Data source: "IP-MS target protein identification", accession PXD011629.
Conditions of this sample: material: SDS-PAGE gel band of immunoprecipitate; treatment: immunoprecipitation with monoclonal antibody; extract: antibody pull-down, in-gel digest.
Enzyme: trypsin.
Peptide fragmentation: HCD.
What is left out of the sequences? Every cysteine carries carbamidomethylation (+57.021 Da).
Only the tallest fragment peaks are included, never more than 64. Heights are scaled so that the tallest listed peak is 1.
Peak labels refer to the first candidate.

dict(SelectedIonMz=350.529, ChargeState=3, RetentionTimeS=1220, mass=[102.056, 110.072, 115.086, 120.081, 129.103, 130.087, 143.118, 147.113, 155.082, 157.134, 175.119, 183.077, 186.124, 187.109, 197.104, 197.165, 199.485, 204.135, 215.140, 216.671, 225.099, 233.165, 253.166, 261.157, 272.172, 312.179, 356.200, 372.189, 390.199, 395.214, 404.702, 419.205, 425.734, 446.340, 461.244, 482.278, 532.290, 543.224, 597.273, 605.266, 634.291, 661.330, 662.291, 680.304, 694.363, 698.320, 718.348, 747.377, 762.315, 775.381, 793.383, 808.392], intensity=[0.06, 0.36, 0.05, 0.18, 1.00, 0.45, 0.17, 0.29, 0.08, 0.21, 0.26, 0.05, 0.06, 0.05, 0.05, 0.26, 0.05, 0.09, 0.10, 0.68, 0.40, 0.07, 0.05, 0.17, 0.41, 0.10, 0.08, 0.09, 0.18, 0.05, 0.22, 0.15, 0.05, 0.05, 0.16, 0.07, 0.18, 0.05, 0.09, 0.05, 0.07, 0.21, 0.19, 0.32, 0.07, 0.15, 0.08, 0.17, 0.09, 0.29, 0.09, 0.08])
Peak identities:
| m/z | ion |
|---|---|
| 147.113 | y(1) |
| 204.135 | y(2) |
| 261.157 | y(3) |
| 390.199 | y(4) |
| 661.330 | y(6) |
| 808.392 | y(7) |
| 404.702 | y(7)²⁺ |
| 461.244 | y(8)²⁺ |
| 395.214 | b(6)²⁺ |
| 129.103 | y(1)-H2O |
| 130.087 | y(1)-NH3 |
| 187.109 | y(2)-NH3 |
| 372.189 | y(4)-H2O |
| 186.124 | b(3)-H2O²⁺ |
| 419.205 | internal FRD |
| 532.290 | internal IFRD |
| 102.056 | immonium E |
| 120.081 | immonium F |
Peptide matches: {"KIFRDEGGK": "99%"}
Mods: none; Elemental formula: C46H76N14O14; Monoisotopic mass: 1048.5665 Da; Explained intensity: 41%; Measured neutral mass: 1048.565 Da